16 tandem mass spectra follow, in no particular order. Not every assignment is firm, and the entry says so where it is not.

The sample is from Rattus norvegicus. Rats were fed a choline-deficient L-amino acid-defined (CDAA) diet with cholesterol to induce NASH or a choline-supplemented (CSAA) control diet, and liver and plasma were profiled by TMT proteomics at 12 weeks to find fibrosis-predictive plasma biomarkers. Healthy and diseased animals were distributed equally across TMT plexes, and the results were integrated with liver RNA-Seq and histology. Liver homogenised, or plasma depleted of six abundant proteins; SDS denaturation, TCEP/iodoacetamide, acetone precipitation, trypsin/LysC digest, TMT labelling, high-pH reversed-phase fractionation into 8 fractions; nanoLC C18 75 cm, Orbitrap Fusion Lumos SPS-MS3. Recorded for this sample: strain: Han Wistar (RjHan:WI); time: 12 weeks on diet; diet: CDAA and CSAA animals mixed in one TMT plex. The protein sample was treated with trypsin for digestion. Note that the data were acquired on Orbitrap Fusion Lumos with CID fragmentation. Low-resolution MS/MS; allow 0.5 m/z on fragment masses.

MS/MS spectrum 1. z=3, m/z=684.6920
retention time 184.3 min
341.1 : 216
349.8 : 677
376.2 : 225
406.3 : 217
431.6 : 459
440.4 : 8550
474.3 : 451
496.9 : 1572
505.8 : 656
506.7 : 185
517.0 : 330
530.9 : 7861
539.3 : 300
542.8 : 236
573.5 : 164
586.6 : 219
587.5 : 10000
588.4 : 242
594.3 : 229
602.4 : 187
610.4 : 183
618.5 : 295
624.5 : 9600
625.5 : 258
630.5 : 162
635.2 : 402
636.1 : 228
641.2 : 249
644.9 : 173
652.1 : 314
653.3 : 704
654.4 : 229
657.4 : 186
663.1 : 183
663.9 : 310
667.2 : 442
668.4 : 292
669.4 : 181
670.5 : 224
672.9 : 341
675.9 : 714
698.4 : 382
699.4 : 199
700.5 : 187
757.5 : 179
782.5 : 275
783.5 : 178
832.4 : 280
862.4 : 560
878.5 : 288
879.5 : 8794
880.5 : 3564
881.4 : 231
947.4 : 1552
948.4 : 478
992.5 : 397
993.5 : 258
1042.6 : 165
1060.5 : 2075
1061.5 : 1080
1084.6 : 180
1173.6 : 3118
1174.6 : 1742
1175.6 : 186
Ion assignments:
440.4 y5++
474.3 b6++
496.9 y6++
530.9 b7++
539.3 y2
587.5 b8++
653.3 y3
654.4 y3 13C
782.5 y4
783.5 y4 13C
832.4 b5
879.5 y5
880.5 y5 13C
947.4 b6
948.4 b6 13C
992.5 y6
993.5 y6 13C
1060.5 b7
1061.5 b7 13C
1173.6 b8
1174.6 b8 13C
Possible sequences:
- [+229.1629]-ETEGWDILPENK[+229.1629]Y [99%]
Cleavages seen: 7 of 12 | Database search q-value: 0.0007 | Protein's organism: Rattus norvegicus | Peptide ends: one end was not made by the enzyme

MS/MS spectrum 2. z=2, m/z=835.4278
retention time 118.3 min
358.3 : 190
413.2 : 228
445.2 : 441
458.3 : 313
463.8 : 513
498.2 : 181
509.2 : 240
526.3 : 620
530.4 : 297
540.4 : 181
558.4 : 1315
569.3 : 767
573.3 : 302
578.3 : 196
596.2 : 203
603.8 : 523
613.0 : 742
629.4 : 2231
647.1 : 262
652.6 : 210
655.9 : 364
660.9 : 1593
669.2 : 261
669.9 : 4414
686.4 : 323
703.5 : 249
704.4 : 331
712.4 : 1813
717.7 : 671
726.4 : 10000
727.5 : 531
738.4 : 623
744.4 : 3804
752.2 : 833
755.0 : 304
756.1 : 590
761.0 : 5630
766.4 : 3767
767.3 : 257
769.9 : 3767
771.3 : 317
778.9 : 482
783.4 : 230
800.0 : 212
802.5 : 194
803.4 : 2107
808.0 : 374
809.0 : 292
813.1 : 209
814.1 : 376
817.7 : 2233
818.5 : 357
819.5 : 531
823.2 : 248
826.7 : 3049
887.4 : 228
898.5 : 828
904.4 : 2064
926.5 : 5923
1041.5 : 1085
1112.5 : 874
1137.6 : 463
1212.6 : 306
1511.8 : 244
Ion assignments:
358.3 b2
445.2 b3
530.4 a4
540.4 b4-H2O
558.4 b4
629.4 b5
660.9 b11-H2O++
669.9 b11++
726.4 b12++ or y7-H2O
738.4 a6
744.4 y7
766.4 b6
767.3 b6 13C
769.9 b13++
826.7 parent-H2O++
887.4 y8-NH3
898.5 a7
904.4 y8
926.5 b7
1041.5 y9
1112.5 y10
1137.6 b9
Possible sequences:
- [+229.1629]-GASIAHC[+57.0215]PNSNLSL [99%]
Cleavages seen: 9 of 13 | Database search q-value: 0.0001 | Protein's organism: Rattus norvegicus | Peptide ends: one end was not made by the enzyme

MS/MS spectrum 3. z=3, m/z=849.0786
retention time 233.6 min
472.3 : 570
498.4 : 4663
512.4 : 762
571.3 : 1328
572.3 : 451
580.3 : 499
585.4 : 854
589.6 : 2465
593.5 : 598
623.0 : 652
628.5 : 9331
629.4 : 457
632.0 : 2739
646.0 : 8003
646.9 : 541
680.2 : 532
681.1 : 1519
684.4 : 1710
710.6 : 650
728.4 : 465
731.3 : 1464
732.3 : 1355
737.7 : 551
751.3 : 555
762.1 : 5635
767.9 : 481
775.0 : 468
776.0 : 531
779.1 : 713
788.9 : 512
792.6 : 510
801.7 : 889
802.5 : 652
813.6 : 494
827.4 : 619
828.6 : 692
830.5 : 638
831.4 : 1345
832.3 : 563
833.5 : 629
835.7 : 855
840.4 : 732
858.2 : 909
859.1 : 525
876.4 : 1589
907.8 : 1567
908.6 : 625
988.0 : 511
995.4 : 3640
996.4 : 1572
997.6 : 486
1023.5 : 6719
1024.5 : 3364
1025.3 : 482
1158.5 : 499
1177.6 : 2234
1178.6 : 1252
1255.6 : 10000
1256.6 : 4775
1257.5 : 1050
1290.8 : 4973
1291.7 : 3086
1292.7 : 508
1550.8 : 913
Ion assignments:
472.3 b2-H2O
498.4 y9++
589.6 b8++
628.5 y11++
646.0 b9++
762.1 y14++
776.0 b11++
835.7 y15++
876.4 b5
995.4 y9
996.4 y9 13C
1023.5 b6
1024.5 b6 13C
1158.5 y10
1177.6 b8
1178.6 b8 13C
1255.6 y11
1256.6 y11 13C
1290.8 b9
1291.7 b9 13C
1550.8 b11
Possible sequences:
- [+229.1629]-LFQEEFPGIPYPPDAAVEC[+57.0215]H [90%]
Cleavages seen: 6 of 19 | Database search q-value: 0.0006 | Protein's organism: Rattus norvegicus | Peptide ends: one end was not made by the enzyme

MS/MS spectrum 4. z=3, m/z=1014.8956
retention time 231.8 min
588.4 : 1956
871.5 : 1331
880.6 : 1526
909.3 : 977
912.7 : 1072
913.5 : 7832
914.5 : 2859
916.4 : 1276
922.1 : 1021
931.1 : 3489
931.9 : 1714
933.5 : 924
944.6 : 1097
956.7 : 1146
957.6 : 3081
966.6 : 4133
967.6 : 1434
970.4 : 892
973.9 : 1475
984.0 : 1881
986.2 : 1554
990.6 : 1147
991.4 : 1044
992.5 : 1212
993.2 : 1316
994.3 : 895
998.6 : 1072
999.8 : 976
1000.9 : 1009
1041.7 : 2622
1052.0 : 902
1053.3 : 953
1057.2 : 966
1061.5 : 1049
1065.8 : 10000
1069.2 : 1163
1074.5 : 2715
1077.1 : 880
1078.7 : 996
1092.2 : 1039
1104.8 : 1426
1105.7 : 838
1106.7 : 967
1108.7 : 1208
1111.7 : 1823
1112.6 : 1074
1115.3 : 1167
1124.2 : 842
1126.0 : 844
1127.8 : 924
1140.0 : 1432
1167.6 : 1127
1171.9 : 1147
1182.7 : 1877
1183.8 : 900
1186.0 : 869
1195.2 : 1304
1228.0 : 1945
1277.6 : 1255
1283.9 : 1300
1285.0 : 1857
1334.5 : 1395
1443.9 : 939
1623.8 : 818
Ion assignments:
588.4 y3
880.6 b15++
913.5 y6
914.5 y6 13C
922.1 b16-H2O++
931.1 b16++
957.6 b17-H2O++
966.6 b17++
1065.8 b19++
1104.8 y19++
1111.7 y8
1112.6 y8 13C
1182.7 y9
1183.8 y9 13C
1228.0 b22++
Possible sequences:
- [+229.1629]-ALC[+57.0215]GFGGVLSC[+57.0215]GLTHTAVVPLDLVK[+229.1629] [90%]
Cleavages seen: 6 of 24 | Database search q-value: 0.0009 | Protein's organism: Rattus norvegicus | Peptide ends: one end was not made by the enzyme

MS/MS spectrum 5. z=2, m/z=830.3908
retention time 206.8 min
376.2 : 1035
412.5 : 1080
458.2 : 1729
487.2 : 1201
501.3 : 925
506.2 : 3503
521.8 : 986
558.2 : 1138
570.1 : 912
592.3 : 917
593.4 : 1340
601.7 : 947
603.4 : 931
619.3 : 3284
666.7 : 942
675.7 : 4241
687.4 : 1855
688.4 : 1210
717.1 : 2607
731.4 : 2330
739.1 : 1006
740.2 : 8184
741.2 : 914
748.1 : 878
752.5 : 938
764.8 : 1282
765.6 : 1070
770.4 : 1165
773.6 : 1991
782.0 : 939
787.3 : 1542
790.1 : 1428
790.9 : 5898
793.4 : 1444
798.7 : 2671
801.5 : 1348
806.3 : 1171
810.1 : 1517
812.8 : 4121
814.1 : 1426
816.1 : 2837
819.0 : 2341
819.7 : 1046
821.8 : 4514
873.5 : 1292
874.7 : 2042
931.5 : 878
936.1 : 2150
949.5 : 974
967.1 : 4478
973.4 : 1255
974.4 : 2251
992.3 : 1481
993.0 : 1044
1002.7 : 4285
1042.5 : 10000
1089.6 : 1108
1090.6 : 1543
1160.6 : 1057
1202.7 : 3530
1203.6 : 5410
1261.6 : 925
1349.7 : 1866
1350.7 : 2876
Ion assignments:
458.2 y3
501.3 b3
687.4 b4
787.3 y6
821.8 parent-H2O++
873.5 b6
973.4 y8
1089.6 b8
1202.7 b9
1349.7 b10
Possible sequences:
- [+229.1629]-GITWGEDTLM[+15.9949]EY [70%]

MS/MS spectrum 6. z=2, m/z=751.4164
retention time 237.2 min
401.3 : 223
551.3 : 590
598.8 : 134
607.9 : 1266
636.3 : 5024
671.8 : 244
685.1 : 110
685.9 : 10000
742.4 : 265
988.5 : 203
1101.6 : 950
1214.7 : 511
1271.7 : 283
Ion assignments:
401.3 y4
742.4 parent-H2O++
988.5 b8
1101.6 b9
1214.7 b10
1271.7 b11
Possible sequences:
- [+229.1629]-GLGTDEDAIIGVL [90%]
Cleavages seen: 4 of 12 | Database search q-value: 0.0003 | Protein's organism: Rattus norvegicus | Peptide ends: one end was not made by the enzyme

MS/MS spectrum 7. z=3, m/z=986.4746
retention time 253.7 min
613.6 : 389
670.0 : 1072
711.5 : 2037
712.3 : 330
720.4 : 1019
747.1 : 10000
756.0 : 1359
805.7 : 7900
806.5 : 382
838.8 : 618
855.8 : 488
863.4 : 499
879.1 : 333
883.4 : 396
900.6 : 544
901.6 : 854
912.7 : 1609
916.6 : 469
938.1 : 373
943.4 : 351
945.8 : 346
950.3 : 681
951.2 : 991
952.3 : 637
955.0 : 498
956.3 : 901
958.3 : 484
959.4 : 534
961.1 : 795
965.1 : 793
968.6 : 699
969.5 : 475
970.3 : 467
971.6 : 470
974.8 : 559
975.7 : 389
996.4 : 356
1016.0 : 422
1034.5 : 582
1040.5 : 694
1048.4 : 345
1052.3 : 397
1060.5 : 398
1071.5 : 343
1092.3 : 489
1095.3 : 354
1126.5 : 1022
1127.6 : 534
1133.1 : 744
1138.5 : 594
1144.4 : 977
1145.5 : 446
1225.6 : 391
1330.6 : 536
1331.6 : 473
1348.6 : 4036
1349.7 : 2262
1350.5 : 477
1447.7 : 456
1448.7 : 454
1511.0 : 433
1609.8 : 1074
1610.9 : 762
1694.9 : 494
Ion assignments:
670.0 b9++
720.4 b10++
747.1 b11-H2O++
756.0 b11++
805.7 b12++
863.4 y7
883.4 b5
901.6 b14-H2O++
950.3 y8
996.4 b6
1138.5 y10
1348.6 y12
1349.7 y12 13C
1447.7 y13
1448.7 y13 13C
1609.8 b12
1610.9 b12 13C
Possible sequences:
- [+229.1629]-EFDYVINDLTAVPISTSPEEDSTW [90%]
Cleavages seen: 9 of 23 | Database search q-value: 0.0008 | Peptide ends: one end was not made by the enzyme

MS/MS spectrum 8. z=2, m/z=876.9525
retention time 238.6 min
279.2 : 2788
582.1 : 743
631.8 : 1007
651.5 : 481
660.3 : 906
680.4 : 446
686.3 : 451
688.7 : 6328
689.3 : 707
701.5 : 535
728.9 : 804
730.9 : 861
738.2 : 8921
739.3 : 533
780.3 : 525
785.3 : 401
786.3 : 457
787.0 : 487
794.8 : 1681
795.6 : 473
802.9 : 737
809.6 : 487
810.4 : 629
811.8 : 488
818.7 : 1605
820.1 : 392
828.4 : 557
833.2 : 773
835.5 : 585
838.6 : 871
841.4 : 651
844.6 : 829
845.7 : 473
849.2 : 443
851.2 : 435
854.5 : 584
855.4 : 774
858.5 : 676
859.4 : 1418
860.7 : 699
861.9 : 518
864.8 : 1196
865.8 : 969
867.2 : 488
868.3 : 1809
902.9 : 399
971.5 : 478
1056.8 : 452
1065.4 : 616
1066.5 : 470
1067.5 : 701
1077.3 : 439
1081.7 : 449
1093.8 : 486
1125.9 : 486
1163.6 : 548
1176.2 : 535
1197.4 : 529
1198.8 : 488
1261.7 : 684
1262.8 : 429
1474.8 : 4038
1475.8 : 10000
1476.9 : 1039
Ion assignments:
279.2 y2
686.3 b4
858.5 a6
868.3 parent-H2O++
1067.5 y10
1261.7 b9
1262.8 b9 13C
1474.8 b12
Possible sequences:
- [+229.1629]-NNIDSIFEVGGVPY [60%]

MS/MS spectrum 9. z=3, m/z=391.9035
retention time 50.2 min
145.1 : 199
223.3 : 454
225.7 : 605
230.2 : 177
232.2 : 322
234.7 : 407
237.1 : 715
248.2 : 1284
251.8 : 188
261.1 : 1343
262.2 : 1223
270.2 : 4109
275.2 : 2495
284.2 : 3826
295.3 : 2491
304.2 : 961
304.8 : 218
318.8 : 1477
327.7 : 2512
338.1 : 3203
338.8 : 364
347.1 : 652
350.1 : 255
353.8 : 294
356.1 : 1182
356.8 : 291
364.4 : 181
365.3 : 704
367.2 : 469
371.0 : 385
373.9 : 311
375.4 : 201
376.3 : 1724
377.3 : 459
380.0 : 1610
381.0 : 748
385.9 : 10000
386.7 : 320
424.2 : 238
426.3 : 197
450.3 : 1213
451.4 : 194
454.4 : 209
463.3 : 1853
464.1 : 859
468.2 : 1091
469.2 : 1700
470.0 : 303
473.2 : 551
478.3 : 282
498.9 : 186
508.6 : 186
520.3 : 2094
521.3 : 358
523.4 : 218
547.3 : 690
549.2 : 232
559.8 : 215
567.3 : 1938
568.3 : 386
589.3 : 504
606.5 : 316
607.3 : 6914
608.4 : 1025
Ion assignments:
284.2 b3++
295.3 y4-H2O++
304.2 y4++
318.8 b4-H2O++
327.7 b4++
353.8 y5++
356.1 b5++
367.2 b1
376.3 y1
377.3 y1 13C
385.9 parent-H2O+++
450.3 b2-H2O
451.4 b2-H2O 13C
463.3 y2
468.2 b2
520.3 y3
521.3 y3 13C
567.3 b3
568.3 b3 13C
607.3 y4
608.4 y4 13C
Possible sequences:
- [+229.1629]-HTVSGSK[+229.1629] [99%]
Cleavages seen: 6 of 6 | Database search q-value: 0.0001 | Peptide ends: one end was not made by the enzyme

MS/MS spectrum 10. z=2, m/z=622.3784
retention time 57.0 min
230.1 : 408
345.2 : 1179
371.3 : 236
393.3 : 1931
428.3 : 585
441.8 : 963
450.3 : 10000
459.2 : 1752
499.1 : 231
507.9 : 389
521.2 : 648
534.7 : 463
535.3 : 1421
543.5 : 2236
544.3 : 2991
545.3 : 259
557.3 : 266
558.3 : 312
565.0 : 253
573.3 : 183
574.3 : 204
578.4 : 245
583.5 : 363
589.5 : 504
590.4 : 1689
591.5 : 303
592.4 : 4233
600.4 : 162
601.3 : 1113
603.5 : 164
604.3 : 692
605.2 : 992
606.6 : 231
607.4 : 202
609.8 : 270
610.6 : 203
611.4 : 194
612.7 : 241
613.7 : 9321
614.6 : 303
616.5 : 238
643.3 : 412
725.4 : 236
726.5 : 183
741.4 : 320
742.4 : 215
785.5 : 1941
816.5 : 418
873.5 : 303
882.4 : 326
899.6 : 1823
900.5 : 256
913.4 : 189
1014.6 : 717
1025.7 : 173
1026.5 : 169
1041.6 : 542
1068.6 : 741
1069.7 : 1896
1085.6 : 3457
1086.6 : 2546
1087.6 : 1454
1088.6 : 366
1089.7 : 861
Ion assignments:
345.2 b1
371.3 y3
393.3 y5++
428.3 y4
450.3 y6++
459.2 b2
535.3 b6++
613.7 parent-H2O++
785.5 y5
816.5 b3
873.5 b4
882.4 y6-NH3
899.6 y6
900.5 y6 13C
1041.6 a6
1069.7 b6
Possible sequences:
- [+229.1629]-N[+0.9840]NK[+229.1629]GPVR [95%]
Cleavages seen: 5 of 6 | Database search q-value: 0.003 | Protein's organism: Rattus norvegicus

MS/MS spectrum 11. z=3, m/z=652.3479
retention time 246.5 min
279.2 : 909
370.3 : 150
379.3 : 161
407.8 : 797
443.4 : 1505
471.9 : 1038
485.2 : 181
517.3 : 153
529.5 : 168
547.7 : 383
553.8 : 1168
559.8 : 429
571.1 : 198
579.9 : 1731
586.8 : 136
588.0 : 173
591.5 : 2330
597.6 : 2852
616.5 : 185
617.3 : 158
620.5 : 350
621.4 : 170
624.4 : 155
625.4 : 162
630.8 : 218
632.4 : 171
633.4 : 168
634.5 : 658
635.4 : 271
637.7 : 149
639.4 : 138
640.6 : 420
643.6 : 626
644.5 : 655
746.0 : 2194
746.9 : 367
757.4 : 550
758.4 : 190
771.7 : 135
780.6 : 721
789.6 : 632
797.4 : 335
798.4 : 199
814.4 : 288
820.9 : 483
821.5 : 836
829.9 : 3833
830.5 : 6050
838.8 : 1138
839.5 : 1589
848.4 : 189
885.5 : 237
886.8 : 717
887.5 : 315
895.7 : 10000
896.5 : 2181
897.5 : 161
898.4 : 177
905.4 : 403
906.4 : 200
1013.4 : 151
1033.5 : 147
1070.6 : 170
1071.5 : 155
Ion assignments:
279.2 y2
443.4 b7++
471.9 b8++
579.9 b10++
746.0 b13++
757.4 b5
758.4 b5 13C
789.6 b14++
797.4 y7
798.4 y7 13C
814.4 b6
829.9 b15-H2O++
838.8 b15++
885.5 b7
895.7 b16++
Possible sequences:
- [+229.1629]-VVDTLGAGDTFNASVIF [90%]
Cleavages seen: 9 of 16 | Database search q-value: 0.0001 | Peptide ends: one end was not made by the enzyme

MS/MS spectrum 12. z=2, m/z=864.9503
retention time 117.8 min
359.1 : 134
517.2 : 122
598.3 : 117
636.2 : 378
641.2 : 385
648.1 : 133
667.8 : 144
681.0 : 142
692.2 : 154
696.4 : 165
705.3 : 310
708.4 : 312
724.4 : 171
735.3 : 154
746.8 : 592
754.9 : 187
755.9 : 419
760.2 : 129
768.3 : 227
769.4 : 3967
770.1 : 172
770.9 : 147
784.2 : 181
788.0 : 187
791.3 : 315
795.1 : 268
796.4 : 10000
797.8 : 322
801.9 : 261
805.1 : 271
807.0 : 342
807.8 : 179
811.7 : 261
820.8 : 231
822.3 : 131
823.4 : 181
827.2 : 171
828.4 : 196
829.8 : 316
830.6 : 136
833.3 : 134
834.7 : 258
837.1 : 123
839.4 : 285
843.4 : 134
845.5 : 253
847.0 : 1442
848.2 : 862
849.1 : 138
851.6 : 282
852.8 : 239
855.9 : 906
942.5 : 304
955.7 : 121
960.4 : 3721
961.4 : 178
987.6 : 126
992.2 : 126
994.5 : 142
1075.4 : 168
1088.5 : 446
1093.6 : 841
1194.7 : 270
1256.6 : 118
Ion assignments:
636.2 y7
641.2 b4
769.4 b5
845.5 y10-H2O
855.9 parent-H2O++
942.5 y11-H2O
960.4 y11
961.4 y11 13C
1088.5 y12
1093.6 b9
1194.7 b10
Possible sequences:
- [+229.1629]-ENPAQPGAVTGSATVT [90%]
Cleavages seen: 4 of 15 | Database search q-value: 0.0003 | Peptide ends: one end was not made by the enzyme

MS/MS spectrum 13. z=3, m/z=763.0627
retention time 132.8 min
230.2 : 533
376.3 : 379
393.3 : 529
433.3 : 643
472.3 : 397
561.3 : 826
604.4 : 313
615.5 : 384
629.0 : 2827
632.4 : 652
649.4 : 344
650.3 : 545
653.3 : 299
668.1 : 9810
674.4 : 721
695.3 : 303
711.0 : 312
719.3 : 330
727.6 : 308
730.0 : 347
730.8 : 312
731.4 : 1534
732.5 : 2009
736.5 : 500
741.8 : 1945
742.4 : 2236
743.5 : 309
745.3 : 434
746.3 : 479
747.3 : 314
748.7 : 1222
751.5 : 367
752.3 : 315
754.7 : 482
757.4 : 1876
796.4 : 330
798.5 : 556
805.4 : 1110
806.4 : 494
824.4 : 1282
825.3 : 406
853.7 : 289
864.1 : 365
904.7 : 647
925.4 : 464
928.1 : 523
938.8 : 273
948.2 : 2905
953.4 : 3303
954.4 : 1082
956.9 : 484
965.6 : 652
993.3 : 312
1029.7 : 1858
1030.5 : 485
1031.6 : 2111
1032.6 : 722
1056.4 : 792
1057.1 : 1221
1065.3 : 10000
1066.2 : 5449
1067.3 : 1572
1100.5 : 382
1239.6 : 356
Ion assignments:
376.3 y1
393.3 b1
433.3 y2
561.3 y3
629.0 b8++
668.1 y9++
674.4 y4
695.3 b4
732.5 y10++
741.8 b10++
757.4 parent-H2O+++
805.4 y5
824.4 b5
825.3 b5 13C
864.1 b12++
904.7 y13++
928.1 b13++
948.2 y14++
953.4 b6
954.4 b6 13C
1031.6 y7
1032.6 y7 13C
1100.5 b7
1239.6 b8-NH3
Possible sequences:
- [+229.1629]-YSTNEEFRPEMLQGK[+229.1629] [99%]
Cleavages seen: 12 of 14 | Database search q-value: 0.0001 | Protein's organism: Rattus norvegicus | Peptide ends: one end was not made by the enzyme

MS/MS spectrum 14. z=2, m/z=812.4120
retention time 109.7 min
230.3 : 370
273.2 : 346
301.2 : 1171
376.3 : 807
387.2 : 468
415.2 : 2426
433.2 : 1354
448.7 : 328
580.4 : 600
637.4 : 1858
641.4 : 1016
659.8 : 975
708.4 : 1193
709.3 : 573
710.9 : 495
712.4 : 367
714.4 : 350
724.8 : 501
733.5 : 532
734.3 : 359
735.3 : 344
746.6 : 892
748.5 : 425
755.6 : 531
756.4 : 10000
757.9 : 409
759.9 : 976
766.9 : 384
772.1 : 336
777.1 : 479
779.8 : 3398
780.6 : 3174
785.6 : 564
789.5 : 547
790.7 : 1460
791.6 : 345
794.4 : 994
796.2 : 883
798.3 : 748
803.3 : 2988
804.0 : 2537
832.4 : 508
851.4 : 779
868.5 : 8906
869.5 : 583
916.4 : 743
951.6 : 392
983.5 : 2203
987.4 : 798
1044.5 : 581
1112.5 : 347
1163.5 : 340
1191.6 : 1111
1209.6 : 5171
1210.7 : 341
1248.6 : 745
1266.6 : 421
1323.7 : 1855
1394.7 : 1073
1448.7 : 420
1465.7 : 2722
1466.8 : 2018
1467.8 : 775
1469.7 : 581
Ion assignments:
273.2 a1
301.2 b1
376.3 y1
387.2 a2
415.2 b2
433.2 y2
580.4 y3
637.4 y4
641.4 b4
708.4 y5
709.3 y5 13C
756.4 b5
803.3 parent-H2O++
851.4 y6-NH3
868.5 y6
869.5 y6 13C
916.4 b6
983.5 y7
987.4 b7
1044.5 b8
1112.5 y8
1163.5 a9
1191.6 b9
1209.6 y9
1210.7 y9 13C
1248.6 b10
1323.7 y10
Possible sequences:
- [+229.1629]-ANPEDC[+57.0215]AGFGK[+229.1629] [99%]
Cleavages seen: 10 of 10 | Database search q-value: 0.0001 | Protein's organism: Rattus norvegicus | Peptide ends: one end was not made by the enzyme

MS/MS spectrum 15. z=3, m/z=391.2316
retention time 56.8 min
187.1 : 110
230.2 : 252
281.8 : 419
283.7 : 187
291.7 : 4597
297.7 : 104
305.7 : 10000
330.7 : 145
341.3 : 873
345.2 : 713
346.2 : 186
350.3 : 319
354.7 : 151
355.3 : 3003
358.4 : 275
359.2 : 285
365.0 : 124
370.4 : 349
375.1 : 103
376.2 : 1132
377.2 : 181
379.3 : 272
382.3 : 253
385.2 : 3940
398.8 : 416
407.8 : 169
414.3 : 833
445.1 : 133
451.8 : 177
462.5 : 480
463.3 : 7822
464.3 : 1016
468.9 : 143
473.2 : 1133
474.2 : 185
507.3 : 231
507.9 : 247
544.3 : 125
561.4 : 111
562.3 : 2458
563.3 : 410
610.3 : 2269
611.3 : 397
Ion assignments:
281.8 y3++
305.7 b4++
341.3 y4-H2O++
345.2 b1
350.3 y4++
355.3 b5++
359.2 y1-NH3
376.2 y1
377.2 y1 13C
385.2 parent-H2O+++
398.8 b6++
414.3 y6++
463.3 y2
464.3 y2 13C
473.2 b3
474.2 b3 13C
562.3 y3
563.3 y3 13C
610.3 b4
611.3 b4 13C
Possible sequences:
- [+229.1629]-DAGHVSK[+229.1629] [99%]
Cleavages seen: 5 of 6 | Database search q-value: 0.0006 | Protein's organism: Rattus norvegicus | Peptide ends: one end was not made by the enzyme

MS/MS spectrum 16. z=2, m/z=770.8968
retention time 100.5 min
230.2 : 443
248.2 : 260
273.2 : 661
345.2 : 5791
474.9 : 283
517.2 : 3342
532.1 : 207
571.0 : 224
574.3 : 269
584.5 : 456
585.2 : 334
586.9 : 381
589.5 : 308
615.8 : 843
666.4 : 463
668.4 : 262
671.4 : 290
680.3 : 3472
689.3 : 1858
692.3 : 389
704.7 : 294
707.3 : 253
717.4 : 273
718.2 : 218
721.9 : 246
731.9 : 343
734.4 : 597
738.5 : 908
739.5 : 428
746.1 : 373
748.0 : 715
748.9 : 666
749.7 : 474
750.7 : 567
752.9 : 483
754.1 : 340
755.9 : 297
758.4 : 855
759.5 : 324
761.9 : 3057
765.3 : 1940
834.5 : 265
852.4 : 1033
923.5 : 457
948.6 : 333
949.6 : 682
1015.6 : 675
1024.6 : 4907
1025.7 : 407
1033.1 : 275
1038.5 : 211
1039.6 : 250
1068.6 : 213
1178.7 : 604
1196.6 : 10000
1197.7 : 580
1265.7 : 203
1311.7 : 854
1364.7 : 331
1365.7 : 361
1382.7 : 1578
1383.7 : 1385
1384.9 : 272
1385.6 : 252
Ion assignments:
273.2 a1
517.2 b3
574.3 b4
666.4 y6-H2O
671.4 b5-H2O
689.3 b5
761.9 parent-H2O++
852.4 y8
949.6 y9-H2O
1024.6 y10
1025.7 y10 13C
1068.6 b9
Possible sequences:
- [+229.1629]-ATDGDAPPNANLR [40%]